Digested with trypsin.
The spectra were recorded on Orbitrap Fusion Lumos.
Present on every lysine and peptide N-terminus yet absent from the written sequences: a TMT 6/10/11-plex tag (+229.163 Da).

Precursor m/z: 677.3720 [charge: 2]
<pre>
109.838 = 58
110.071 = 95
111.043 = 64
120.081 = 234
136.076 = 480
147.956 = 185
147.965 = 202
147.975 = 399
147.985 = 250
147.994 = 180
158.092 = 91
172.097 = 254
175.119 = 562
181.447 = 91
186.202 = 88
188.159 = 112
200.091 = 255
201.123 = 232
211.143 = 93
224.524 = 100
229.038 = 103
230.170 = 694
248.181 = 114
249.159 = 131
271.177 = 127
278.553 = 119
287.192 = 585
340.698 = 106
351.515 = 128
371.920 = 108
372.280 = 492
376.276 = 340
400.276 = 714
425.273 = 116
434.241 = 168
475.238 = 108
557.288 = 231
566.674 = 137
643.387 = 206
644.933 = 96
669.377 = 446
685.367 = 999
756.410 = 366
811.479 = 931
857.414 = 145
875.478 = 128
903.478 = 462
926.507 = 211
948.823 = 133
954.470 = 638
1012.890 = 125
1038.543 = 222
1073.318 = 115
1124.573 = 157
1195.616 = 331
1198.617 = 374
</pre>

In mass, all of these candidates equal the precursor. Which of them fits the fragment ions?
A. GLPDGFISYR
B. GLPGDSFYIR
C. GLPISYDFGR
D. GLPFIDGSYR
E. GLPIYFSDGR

Choice B (GLPGDSFYIR). b and y ions that find a matching peak: 7 for A, 9 for B, 5 for C, 5 for D and 5 for E.

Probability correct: 0.99
Fragment annotation:
120.081,imm F
136.076,imm Y
158.092,y1-NH3
175.119,y1
211.143,int LP
230.170,cleaved tag
271.177,y2-NH3
287.192,b1
372.280,a2
400.276,b2
434.241,y3-NH3
669.377,b5
685.367,y5
756.410,b6
857.414,y7
875.478,a7
903.478,b7
954.470,y8